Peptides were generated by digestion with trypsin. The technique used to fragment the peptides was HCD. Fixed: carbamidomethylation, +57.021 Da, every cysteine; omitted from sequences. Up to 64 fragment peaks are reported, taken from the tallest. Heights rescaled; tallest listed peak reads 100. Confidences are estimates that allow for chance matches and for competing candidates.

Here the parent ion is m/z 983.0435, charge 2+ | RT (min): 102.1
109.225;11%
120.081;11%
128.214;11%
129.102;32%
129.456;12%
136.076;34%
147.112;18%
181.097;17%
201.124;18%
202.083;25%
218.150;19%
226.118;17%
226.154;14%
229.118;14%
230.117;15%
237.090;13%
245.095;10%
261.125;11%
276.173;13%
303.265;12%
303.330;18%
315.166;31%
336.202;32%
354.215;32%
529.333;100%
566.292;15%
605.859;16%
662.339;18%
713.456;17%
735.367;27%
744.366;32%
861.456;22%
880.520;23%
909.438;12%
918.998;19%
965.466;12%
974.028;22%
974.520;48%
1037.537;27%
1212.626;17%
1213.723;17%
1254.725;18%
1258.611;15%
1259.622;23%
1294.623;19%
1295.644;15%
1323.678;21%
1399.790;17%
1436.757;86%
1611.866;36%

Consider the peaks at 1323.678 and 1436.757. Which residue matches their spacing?
They sit 113.079 apart, and that matches leucine or isoleucine (L/I) (residue mass 113.084).

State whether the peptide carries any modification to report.
No modification to report.

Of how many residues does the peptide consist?
The peptide has 18 residues.

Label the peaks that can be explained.
y1 (147.112), y2 (218.150), y5 (529.333), y7 (713.456), y12 (1213.723), y13 (1399.790), y15 (1611.866), y17++ (918.998), b2 (226.154), b3 (354.215), b5 (566.292), b9 (1037.537), b12 (1323.678), b12++ (662.339), b13 (1436.757), y1-H2O (129.102), y2-NH3 (201.124), y16-H2O++ (861.456), b3-H2O (336.202), precursor-H2O++ (974.028), precursor-NH3++ (974.520), internal-PQ (226.118), internal-VSQ (315.166)

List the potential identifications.
KPQPDWSVVSQALPTLAK
P(correct): 99%
Alternatives: n/a

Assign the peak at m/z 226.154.
The signal at m/z 226.154 corresponds to b2, namely the first 2 residues (KP), charge 1+.

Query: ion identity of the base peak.
That peak, m/z 529.333, is y5: the last 5 residues (PTLAK), charge 1+.

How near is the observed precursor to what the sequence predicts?
Calculated m/z 983.0438 implies an error of -0.3 ppm.

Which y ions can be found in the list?
y1, y2, y5, y7, y12, y13, y15 and y17.